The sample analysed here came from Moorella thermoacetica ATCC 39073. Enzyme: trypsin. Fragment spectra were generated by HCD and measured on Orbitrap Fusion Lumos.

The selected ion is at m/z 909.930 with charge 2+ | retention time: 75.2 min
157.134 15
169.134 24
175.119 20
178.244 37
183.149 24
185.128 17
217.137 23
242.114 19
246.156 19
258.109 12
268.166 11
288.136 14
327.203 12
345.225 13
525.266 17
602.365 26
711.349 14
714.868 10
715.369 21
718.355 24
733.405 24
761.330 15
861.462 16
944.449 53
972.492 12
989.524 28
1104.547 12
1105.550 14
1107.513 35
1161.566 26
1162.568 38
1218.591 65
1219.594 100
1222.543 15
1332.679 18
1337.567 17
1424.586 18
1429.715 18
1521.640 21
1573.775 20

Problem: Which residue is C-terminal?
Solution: R, arginine.

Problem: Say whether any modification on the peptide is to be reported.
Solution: Modified: yes (deamidation on N6).

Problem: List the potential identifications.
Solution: ALLPSN[Deamidated]DYPEPEYGPR - 0.99

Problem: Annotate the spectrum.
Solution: 157.134 a2 | 175.119 y1 | 185.128 b2 | 718.355 y6 | 761.330 y13++ | 944.449 y8 | 1107.513 y9 | 1222.543 y10 | 1337.567 y11 | 1521.640 y13